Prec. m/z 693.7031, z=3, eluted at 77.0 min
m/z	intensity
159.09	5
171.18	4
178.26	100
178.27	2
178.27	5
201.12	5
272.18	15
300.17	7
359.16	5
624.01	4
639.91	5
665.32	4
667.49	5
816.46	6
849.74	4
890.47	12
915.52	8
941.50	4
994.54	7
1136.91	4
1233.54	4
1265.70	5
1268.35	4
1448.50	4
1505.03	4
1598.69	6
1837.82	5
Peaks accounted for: 994.54 is y9, 1265.70 is y12 +GLT, 890.47 is y17^2, 300.17 is b2 +WI, 272.18 is a2, 159.09 is immonium W
Proposed sequence: WIAQDLSGLTGLLDQHGVR
Conf.: low
Measured neutral mass: 2078.087 Da

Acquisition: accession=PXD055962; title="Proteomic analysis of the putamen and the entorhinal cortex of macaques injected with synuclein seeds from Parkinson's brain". Sample conditions: organism: Papio (baboon). Enzymatic digestion was performed using trypsin. Recorded with HCD fragmentation (instrument: Orbitrap Fusion Lumos).